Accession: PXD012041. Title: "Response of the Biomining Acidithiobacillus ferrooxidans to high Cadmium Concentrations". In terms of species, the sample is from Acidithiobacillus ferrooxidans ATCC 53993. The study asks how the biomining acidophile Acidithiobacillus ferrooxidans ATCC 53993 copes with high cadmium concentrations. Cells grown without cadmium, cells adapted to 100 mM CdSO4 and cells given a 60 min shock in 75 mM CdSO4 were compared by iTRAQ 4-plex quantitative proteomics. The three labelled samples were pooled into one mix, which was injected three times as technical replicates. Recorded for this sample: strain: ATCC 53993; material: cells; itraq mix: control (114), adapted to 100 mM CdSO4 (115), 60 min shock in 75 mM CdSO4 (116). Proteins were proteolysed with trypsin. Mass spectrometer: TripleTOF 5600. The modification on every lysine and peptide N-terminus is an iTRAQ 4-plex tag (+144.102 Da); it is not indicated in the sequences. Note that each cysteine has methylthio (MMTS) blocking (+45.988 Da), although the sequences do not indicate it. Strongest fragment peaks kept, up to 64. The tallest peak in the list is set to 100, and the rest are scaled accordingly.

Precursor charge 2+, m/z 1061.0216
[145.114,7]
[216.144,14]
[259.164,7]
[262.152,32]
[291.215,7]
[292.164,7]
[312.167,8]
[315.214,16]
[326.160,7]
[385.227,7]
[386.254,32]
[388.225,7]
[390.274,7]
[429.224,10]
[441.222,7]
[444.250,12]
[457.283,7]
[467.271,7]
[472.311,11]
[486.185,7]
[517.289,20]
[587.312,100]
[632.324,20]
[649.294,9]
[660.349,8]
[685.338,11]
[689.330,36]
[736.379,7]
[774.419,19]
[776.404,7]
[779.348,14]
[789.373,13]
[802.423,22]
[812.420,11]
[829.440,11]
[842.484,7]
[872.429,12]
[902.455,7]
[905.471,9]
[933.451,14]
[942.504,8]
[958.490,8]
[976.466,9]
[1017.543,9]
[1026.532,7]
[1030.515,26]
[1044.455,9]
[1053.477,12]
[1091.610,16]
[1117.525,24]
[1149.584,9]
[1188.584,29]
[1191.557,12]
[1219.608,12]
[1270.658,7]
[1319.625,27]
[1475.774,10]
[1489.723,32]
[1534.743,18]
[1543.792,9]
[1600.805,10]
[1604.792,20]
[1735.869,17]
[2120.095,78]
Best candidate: AVAMDGLMASGALSDPLDSR
Reliability: very strong, 99%
Modifications: only the fixed ones; Molecular formula: C85[13C]3H149N24[15N]O31S2; Monoisotopic mass: 2120.0364 Da; Precursor error: -3.6 ppm; Share of listed intensity explained: 49%; Cleavages seen: 13 of 19; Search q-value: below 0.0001; From protein: PspA/IM30 family protein (DN052_15695, A0A2W1KBP1); Measured neutral mass: 2120.029 Da; Order not shown by the fragments: A9-S10, G11-A12, S14-D15, P16-D18, S19-R20
Peak identities: 216.144 b1; 262.152 y2; 315.214 b2; 386.254 b3; 517.289 b4; 587.312 y5; 632.324 b5; 689.330 b6; 736.379 y15-H2O++; 789.373 y7; 802.423 b7; 902.455 y8; 905.471 a8; 933.451 b8; 1030.515 y10; 1188.584 y12; 1219.608 b12; 1319.625 y13; 1489.723 y15; 1534.743 b15